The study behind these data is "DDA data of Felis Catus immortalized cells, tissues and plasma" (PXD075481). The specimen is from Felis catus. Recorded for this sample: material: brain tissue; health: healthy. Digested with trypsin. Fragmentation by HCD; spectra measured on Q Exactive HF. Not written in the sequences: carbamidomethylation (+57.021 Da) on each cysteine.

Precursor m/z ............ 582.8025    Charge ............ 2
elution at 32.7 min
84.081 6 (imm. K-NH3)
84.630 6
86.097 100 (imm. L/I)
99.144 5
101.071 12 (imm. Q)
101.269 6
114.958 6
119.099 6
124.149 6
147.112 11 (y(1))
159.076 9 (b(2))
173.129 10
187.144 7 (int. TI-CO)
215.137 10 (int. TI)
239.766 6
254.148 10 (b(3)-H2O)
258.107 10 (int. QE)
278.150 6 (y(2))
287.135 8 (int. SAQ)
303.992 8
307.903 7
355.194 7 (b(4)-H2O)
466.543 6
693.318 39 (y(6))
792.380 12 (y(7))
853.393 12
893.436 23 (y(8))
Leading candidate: GTITVSAQEMK (0.99)
Molecular formula: C48H85N13O18S | Monoisotopic mass: 1163.5856 Da | Mass error: +4.1 ppm | Bonds covered: 6 of 10 | Residues whose order the peaks leave open: G1-T2, S6-E9